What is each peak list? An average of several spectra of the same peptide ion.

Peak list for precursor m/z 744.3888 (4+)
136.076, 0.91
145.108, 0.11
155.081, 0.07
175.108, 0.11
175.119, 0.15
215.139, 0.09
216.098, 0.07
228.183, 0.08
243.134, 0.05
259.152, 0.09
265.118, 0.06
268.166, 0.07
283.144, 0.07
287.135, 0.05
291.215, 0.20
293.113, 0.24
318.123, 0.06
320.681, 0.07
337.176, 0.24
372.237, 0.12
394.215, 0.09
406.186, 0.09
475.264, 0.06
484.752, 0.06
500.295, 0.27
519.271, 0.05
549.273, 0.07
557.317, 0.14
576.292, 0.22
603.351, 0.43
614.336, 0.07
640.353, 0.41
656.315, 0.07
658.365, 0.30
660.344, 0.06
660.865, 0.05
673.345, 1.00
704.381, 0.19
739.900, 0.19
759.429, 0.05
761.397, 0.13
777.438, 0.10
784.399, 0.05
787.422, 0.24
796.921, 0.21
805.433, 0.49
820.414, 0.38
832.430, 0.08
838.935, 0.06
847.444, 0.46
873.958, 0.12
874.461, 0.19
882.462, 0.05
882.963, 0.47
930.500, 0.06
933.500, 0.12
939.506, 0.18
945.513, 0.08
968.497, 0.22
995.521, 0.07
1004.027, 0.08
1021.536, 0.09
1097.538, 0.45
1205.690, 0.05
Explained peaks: 175.119 (y1), 406.186 (y3), 519.271 (y4), 576.292 (y5), 673.345 (y6), 337.176 (y6 2+), 820.414 (y7), 933.500 (y8), 1205.690 (y9), 603.351 (y9 2+), 660.865 (y10 2+), 704.381 (y11 2+), 739.900 (y12 2+), 796.921 (y13 2+), 847.444 (y14 2+), 882.963 (y15 2+), 939.506 (y16 2+), 1004.027 (y17 2+), 259.152 (b1), 372.237 (b2), 500.295 (b3), 557.317 (b4), 658.365 (b5), 805.433 (b6), 968.497 (b7), 1097.538 (b8), 318.123 (y2-NH3), 656.315 (y6-NH3), 838.935 (y14-NH3 2+), 873.958 (y15-H2O 2+), 930.500 (y16-H2O 2+), 995.521 (y17-NH3 2+), 640.353 (b5-H2O), 787.422 (b6-H2O), 777.438 (a6), 155.081 (int PG), 215.139 (int EI-CO), 216.098 (int TN), 243.134 (int EI), 265.118 (int YE-CO), 268.166 (int PGL), 287.135 (int QGT), 293.113 (int YE), 475.264 (int SDK[iTRAQ4plex]), 136.076 (imm. Y), 145.108 (tag ion), 874.461 (y15-H2O 2+ isotope)
Matches:
1) [iTRAQ4plex]-NLQGTFYEIATNASDK[iTRAQ4plex]IFPGLAC[Carbamidomethyl]R (prob. 0.99)
Mods: an iTRAQ 4-plex tag on the N-terminus, an iTRAQ 4-plex tag on K16 and carbamidomethylation on C23; Molecular formula: C127[13C]6H208N34[15N]2O39S; Calculated monoisotopic mass: 2973.5262 Da; Share of listed intensity explained: 87%

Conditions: Species sampled: Plasmodium falciparum. Fragmentation technique: HCD.